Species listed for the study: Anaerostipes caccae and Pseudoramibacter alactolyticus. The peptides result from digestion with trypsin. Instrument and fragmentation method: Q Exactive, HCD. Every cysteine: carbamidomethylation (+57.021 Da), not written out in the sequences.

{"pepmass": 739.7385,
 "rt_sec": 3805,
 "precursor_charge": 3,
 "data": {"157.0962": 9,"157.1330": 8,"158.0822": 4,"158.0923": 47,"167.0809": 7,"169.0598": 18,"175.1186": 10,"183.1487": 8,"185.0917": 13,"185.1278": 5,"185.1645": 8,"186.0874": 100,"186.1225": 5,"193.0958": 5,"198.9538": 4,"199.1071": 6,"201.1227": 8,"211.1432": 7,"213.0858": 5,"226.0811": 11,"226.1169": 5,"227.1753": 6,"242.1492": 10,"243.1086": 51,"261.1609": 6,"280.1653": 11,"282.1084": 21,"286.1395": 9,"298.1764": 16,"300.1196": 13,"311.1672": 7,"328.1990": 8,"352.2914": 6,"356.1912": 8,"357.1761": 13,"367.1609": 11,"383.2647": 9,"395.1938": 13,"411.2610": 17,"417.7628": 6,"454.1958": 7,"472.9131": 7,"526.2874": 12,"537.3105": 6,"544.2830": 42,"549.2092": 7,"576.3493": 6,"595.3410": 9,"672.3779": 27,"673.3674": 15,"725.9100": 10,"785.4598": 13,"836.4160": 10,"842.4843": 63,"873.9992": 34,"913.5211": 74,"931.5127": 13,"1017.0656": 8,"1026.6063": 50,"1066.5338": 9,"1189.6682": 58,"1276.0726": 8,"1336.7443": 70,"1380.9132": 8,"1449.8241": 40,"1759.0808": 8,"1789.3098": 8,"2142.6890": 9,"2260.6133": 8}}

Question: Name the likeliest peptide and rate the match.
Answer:
#1 NAGIDPSILFYIAGIKPNASR (prob. 99%)

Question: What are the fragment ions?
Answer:
  186.0874 b_2
  913.5211 y_9
  1336.7443 y_12
  842.4843 y_8
  1189.6682 y_11
  243.1086 b_3
  1026.6063 y_10
  158.0923 a_2
  544.2830 y_5
  1449.8241 y_13
  873.9992 y_16^2+
  672.3779 y_6
  282.1084 int(DPS-H2O)
  169.0598 b_2-NH3
  411.2610 int(PSIL)
  298.1764 int(PSI)
  931.5127 y_17^2+
  357.1761 int(AGID)
  185.0917 int(PS)
  785.4598 y_7
  300.1196 int(DPS)
  226.0811 b_3-NH3
  280.1653 int(PSI-H2O)
  175.1186 y_1
  242.1492 int(AGI)
  286.1395 int(GID)
  595.3410 y_11^2+
  157.0962 int(PS-CO)
  157.1330 int(IA-CO)
  328.1990 a_4
  356.1912 b_4
  201.1227 int(SI)
  167.0809 int(PS-H2O)
  454.1958 b_5-NH3
  537.3105 int(ILFY)
  227.1753 int(IL)
  261.1609 int(LF)
  185.1278 int(IA)
  213.0858 int(DP)

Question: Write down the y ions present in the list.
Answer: y1, y5, y6, y7, y8, y9, y10, y11, y12, y13, y16 and y17.

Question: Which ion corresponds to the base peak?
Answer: The identity of the m/z 186.0874 peak is b_2: the first 2 residues (NA), charge 1+.

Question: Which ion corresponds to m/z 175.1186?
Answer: m/z 175.1186, ion y_1, the last residue (R), charge 1+.